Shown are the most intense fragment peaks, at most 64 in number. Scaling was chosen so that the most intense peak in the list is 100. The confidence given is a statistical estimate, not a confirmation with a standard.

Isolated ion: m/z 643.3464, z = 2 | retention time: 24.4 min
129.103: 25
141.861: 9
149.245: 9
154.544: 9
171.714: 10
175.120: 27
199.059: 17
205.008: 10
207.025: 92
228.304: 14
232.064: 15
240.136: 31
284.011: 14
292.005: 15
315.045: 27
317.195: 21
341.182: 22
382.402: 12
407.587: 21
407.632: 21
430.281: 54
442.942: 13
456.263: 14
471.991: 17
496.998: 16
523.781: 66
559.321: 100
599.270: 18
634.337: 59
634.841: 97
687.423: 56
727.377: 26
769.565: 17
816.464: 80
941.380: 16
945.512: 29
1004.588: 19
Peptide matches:
1. (-17.03)-QKTEEKEIAAR | confident
Mods: cyclisation to pyroglutamate on the N-terminus
Formula: C54H92N16O20
Bonds covered: 8 of 10
Protein's organism: Homo sapiens
Observed mass: 1284.678 Da
Labelled peaks:
- 175.120: y1 +R
- 317.195: y3 +AA
- 430.281: y4 +I
- 559.321: y5 +E
- 687.423: y6 +K
- 816.464: y7 +E
- 945.512: y8 +E
- 523.781: y9^2 +T
- 240.136: b2 +(-17.03)-QK
- 341.182: b3 +T
- 599.270: b5 +EE
- 727.377: b6 +K
- 634.337: precursor-H2O^2
- 634.841: precursor-NH3^2

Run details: Species of origin: Homo sapiens. The digesting enzyme was trypsin. The fragmentation method was HCD.